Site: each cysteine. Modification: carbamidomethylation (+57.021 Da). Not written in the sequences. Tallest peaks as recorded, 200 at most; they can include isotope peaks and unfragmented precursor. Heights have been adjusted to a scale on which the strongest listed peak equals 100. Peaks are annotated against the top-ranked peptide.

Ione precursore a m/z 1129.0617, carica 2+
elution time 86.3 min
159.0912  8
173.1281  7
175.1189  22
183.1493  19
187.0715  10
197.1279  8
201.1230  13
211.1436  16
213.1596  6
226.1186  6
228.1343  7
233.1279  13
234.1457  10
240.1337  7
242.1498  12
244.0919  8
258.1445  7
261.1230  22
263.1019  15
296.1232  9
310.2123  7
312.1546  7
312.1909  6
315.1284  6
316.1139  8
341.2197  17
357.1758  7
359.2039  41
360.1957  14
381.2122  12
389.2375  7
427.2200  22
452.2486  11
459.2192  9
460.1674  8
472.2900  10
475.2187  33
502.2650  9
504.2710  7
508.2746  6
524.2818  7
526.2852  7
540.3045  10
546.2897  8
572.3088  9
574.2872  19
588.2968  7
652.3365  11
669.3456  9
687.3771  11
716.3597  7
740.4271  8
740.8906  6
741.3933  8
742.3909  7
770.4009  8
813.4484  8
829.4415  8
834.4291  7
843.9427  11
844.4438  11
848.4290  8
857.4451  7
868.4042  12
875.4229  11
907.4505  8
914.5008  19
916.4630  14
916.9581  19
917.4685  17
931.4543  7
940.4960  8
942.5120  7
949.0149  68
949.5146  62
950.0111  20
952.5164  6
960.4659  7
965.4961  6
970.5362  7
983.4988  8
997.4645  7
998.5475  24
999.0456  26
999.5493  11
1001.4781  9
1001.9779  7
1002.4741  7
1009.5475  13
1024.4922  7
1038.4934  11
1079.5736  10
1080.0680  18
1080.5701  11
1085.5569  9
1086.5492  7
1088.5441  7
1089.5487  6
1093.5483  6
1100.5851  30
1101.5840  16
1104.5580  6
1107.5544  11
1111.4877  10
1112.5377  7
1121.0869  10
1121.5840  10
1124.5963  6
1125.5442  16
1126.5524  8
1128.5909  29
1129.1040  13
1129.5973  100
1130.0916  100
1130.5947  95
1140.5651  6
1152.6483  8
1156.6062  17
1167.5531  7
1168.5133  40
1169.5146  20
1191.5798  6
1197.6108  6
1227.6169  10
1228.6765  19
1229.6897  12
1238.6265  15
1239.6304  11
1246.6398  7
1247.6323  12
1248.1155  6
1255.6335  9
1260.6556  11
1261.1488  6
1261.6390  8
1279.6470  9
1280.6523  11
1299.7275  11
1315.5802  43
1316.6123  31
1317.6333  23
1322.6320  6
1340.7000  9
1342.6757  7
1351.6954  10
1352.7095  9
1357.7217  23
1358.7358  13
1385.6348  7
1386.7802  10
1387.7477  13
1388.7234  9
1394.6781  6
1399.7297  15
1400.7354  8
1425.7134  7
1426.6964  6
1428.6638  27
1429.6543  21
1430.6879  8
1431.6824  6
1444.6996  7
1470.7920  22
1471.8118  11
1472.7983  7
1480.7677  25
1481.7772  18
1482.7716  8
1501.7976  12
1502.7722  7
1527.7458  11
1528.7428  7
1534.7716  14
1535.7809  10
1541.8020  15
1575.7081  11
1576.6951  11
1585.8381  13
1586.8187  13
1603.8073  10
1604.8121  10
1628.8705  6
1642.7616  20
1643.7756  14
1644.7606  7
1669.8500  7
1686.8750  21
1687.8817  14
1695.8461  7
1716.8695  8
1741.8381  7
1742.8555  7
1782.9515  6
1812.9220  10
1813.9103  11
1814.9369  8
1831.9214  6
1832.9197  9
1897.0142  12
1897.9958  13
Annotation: 234.1457 y2; 381.2122 y3; 452.2486 y4; 652.3365 y6; 829.4415 b8; 868.4042 y8; 997.4645 y9; 1001.4781 y18++; 1001.9779 y18++ M+1; 1002.4741 y18++ M+2; 1093.5483 y20++; 1111.4877 y10; 1168.5133 y11; 1169.5146 y11 M+1; 1260.6556 b12; 1315.5802 y12; 1428.6638 y13; 1527.7458 y14; 1528.7428 y14 M+1; 1642.7616 y15; 1643.7756 y15 M+1; 1741.8381 y16; 1742.8555 y16 M+1
Putative peptide: AALPYVDVLFGNESEAEAFSK
Estimated probability: 0.90
Close rivals: nothing close
Mods: none
Chemical formula: C103H153N23O34
Monoisotopic mass: 2256.0950 Da
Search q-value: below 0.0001

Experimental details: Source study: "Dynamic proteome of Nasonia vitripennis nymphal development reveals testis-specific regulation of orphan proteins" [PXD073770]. Sampled organism(s): Nasonia vitripennis. Digestion: trypsin. The instrument used was Q Exactive HF.